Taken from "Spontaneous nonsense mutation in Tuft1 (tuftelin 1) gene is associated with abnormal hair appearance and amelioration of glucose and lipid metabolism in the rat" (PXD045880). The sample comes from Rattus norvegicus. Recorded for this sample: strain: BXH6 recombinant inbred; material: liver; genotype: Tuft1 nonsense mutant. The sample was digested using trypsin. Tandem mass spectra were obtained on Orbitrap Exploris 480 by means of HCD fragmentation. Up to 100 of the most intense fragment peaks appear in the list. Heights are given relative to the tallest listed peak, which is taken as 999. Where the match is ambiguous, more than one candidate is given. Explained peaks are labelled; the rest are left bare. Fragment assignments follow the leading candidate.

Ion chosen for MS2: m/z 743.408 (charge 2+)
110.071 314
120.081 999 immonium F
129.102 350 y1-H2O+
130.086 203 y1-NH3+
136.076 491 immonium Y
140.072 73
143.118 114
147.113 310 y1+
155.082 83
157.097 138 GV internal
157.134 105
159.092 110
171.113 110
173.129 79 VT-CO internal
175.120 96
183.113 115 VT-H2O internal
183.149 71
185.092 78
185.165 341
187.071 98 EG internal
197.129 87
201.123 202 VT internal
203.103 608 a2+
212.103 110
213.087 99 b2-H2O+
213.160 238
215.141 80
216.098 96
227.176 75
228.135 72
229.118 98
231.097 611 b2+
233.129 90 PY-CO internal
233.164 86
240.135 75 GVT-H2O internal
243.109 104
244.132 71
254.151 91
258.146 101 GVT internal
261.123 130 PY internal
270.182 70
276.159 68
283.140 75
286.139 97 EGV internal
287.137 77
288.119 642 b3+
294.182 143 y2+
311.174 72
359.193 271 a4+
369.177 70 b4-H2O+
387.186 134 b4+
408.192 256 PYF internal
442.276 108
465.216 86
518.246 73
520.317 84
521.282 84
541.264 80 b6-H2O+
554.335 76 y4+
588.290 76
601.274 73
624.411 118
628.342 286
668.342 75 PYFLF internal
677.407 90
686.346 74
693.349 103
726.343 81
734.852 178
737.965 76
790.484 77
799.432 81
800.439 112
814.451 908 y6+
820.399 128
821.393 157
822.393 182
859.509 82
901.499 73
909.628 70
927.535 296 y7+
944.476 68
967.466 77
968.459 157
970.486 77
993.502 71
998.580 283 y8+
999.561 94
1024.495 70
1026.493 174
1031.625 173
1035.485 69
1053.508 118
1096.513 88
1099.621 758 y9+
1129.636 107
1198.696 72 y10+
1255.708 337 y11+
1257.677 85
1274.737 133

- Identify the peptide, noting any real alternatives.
  1. TEGVTALPYFLFK - near certain

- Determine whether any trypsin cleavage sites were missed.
  Missed sites: 0.

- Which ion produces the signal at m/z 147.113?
  The peak at m/z 147.113 is y1+: the last residue (K), charge 1+.